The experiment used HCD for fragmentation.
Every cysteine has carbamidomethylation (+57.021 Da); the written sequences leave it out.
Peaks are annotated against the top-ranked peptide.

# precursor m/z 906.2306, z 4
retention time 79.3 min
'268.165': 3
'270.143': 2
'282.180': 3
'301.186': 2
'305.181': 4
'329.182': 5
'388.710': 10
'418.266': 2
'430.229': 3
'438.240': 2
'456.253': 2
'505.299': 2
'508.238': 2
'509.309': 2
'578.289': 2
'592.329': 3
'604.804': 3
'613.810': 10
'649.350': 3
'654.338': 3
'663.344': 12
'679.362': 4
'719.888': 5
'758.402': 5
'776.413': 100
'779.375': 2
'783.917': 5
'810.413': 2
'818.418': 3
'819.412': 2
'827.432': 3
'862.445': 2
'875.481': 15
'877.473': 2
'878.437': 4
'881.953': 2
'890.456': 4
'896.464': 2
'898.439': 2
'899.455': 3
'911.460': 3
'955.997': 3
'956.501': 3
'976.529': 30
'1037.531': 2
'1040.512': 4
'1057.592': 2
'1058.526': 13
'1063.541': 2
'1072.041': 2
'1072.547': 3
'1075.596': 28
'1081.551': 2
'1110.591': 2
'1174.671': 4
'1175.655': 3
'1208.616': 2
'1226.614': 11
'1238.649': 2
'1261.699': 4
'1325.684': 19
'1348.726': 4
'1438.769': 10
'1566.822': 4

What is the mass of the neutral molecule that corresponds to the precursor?
3620.893 Da. Working: subtract the proton mass 1.00728 from the m/z, then multiply by 4.

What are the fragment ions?
268.17 internal PAV, 301.19 a4, 305.18 y3, 329.18 b4, 388.71 y8^2, 418.27 y4, 430.23 b5, 438.24 y9^2, 505.30 y5, 509.31 internal PAVLQ, 578.29 b12^2, 592.33 y6, 604.80 b13-H2O^2, 613.81 b13^2, 654.34 b14-H2O^2, 663.34 b14^2, 679.36 y7, 719.89 b15^2, 758.40 y8-H2O, 776.41 y8, 783.92 b16^2, 810.41 b9, 827.43 b17^2, 875.48 y9, 890.46 b19-H2O^2, 899.46 b19^2, 911.46 b10, 956.00 b20^2, 956.50 b20^2 iso1, 976.53 y10, 1037.53 b21^2, 1040.51 b11-H2O, 1057.59 y11-H2O, 1058.53 b11, 1072.04 b22-H2O^2, 1072.55 b22-H2O^2 iso1, 1075.60 y11, 1174.67 y12, 1226.61 b13, 1261.70 y13, 1325.68 b14, 1348.73 y14, 1438.77 b15, 1566.82 b16

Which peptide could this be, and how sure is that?
SGALTSGVHTFPAVLQSSGLYSLSSVVTVPSSSLGTK (very strong, 99%)

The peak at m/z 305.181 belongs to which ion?
The peak at m/z 305.181 belongs to y3, i.e. the last 3 residues (GTK), charge 1+.